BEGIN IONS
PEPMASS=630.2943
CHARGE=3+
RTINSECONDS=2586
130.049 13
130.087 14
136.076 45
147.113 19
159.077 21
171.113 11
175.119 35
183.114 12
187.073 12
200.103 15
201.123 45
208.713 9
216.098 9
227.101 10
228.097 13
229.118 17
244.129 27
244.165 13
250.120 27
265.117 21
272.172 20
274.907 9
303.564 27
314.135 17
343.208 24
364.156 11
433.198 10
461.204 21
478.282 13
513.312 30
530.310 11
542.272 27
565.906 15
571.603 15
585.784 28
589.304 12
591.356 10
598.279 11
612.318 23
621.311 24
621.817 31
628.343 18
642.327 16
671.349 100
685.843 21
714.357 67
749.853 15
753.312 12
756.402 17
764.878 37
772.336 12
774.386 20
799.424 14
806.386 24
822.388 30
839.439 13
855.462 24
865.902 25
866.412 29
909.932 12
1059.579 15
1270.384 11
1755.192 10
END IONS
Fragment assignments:
b2 159.077
y1 175.119
b3-H2O 228.097
y8^2+ 542.272
y9^2+ 585.784
y10^2+ 642.327
y11^2+ 685.843
y12^2+ 714.357
y13^2+ 764.878
y14^2+ 822.388
y15^2+ 865.902
Peptide candidates:
* ASSDTGSLSPPWEQDRR - 90%
Modified residues: none
Formula: C78H121N25O30
Theoretical neutral mass: 1887.8711 Da
Share of listed intensity explained: 24%
Bonds covered: 9 of 16
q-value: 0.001

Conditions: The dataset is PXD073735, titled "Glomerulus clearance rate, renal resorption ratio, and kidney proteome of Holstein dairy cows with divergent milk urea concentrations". The analysed material came from Bos taurus. The sample: strain: German Holstein; material: kidney cortex and medulla; medium: total mixed ration, 15% crude protein. enzyme=trypsin. MS instrument: Q Exactive HF.